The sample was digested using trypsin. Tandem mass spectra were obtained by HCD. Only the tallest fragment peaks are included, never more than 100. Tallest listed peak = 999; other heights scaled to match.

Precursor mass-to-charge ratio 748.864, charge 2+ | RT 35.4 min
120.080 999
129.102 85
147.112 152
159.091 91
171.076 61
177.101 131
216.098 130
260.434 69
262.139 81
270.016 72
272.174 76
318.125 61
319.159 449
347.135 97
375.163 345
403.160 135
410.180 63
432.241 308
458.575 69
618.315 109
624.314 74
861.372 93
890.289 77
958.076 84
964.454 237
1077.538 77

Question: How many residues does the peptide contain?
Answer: 13 amino acid residues.

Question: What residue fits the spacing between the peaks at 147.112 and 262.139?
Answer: Peak-to-peak difference 115.027; matches aspartate (D), residue mass 115.027.

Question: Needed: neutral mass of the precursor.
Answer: 1495.713 Da, i.e. (m/z − 1.00728) × 2.

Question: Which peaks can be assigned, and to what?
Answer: 147.11 y1 +K; 262.14 y2 +D; 319.16 y3 +G; 432.24 y4 +I; 618.32 y5 +W; 964.45 y8 +SQM; 1077.54 y9 +L; 216.10 b2 +QS; 129.10 y1-H2O; 403.16 b4-NH3; 861.37 b8-H2O; 318.13 internal MW; 347.14 internal SQM; 120.08 imm. F; 159.09 imm. W

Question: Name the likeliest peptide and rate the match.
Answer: QSGFLSQMWIGDK, near certain

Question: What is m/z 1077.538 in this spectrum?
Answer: m/z 1077.538 is due to y9, that is, the last 9 residues (LSQMWIGDK), charge 1+.

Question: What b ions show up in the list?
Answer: b2.

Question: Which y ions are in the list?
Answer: y1, y2, y3, y4, y5, y8 and y9.

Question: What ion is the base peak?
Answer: The ion at m/z 120.080 is imm. F, corresponding to the immonium ion of phenylalanine.